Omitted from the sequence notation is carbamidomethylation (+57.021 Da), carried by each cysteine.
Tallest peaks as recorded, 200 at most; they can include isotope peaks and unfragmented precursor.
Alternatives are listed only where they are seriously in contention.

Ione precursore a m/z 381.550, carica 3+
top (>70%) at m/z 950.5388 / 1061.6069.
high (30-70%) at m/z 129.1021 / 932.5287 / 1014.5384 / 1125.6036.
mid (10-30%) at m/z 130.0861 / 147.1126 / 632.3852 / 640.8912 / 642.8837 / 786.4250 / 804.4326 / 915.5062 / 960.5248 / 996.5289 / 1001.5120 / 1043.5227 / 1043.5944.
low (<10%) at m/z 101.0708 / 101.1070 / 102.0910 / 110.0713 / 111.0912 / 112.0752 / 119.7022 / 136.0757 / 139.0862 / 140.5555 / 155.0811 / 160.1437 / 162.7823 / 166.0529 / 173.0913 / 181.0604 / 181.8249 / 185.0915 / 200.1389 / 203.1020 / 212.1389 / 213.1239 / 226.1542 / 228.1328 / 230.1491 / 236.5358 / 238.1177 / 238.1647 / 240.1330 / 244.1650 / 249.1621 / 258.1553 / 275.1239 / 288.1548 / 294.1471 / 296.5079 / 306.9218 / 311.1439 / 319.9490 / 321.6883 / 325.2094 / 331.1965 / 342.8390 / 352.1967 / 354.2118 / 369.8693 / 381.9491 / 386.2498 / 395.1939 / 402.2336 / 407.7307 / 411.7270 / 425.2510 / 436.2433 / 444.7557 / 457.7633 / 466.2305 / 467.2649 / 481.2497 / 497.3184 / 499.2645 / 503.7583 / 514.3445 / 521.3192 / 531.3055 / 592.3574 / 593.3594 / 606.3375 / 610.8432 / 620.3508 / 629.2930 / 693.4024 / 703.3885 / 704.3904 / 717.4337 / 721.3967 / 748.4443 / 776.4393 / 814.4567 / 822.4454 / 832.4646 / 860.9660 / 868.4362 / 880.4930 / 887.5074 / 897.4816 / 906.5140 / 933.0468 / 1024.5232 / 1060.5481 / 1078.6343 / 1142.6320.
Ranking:
- KTRKYATM[Oxidation]K (prob. 99%)
Chemical formula: C49H87N15O14S | Calculated monoisotopic mass: 1141.6278 Da | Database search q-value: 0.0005 | Protein: rRNA-processing protein FCF1 homolog (FCF1, Q9Y324) | Protein's organism: Homo sapiens | Neutral mass: 1141.628 Da
Fragment ions:
101.1070 a1
129.1021 y1-H2O
130.0861 y1-NH3
136.0757 immonium Y
147.1126 y1
212.1389 b2-H2O
213.1239 b2-NH3
230.1491 b2
249.1621 b4-NH3^2
294.1471 y2
331.1965 y3-CH4SO
386.2498 b3
395.1939 y3
402.2336 y4-CH4SO
425.2510 b7^2
466.2305 y4
497.3184 b4-NH3
499.2645 y8-NH3^2
514.3445 b4
629.2930 y5
748.4443 b6
832.4646 b7-NH3
932.5287 b8-CH4SO
950.5388 y8-CH4SO
996.5289 b8
1014.5384 y8
1142.6320 p

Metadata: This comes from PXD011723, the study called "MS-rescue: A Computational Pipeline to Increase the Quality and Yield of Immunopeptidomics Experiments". Sample organism: Homo sapiens. Experimental condition: strain: Jurkat; material: cells; health: T-cell acute lymphoblastic leukemia; treatment: lysis with Triton X-100; dose: 0.113% (w/v); detergent concentration: high relative to critical micelle concentration; extract: HLA class I immunoprecipitation (W6/32); fraction: pooled odd fractions. The experiment did not involve protease digestion of the sample. Instrument | Orbitrap Fusion Lumos.